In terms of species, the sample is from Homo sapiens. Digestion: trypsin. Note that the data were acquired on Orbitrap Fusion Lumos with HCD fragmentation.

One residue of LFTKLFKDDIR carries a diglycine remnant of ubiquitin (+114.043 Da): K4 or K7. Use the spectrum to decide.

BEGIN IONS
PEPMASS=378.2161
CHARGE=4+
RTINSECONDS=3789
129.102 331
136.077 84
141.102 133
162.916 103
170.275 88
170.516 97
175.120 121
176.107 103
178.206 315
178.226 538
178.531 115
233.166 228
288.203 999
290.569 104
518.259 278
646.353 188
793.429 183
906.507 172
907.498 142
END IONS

The location is K4: LFTK[+114.0429]LFKDDIR. Compatible with y5 at 646.353, y6 at 793.429 and y7 at 906.507: K4. Not compatible: K7.

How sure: very strong, 99%
Fragment matches: y1 (175.12) | y2 (288.20) | y4 (518.26) | y5 (646.35) | y6 (793.43) | y7 (906.51) | a2 (233.17)